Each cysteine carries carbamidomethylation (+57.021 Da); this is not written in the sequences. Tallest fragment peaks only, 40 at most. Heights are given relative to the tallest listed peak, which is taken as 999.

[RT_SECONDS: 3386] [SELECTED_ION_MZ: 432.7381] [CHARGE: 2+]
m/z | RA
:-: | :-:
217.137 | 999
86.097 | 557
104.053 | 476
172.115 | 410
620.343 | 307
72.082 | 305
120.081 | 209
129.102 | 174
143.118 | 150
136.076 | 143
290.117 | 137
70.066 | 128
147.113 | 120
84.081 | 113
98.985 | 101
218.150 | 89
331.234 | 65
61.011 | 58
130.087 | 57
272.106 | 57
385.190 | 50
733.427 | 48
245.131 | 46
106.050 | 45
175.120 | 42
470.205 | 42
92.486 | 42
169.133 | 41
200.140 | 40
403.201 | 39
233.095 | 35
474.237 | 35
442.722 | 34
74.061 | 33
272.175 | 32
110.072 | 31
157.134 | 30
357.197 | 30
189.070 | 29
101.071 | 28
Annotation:
217.137  a2
86.097  immonium L/I
104.053  immonium M
620.343  y6
129.102  y1-H2O
290.117  internal-GMT
147.113  y1
84.081  immonium K-NH3
218.150  y2
331.234  y3
130.087  y1-NH3
272.106  internal-GMT-H2O
733.427  y7
245.131  b2
200.140  y2-H2O
403.201  internal-IGMT
233.095  internal-MT
74.061  immonium T
189.070  internal-GM
Proposed peptide: MIGMTLAK
Match confidence: firm
Could also be: none in contention
Monoisotopic mass: 863.4609 Da; Matched intensity: 63%; Cleavages seen: 5 of 7; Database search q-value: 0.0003; Protein's organism: Dicentrarchus labrax; Precursor neutral mass: 863.462 Da

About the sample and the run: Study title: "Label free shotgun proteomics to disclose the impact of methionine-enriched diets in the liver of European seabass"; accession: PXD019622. This sample is of Dicentrarchus labrax origin. Conditions of this sample: material: liver; time: 85 days of feeding. Protease: trypsin. The measurements were made on Q Exactive.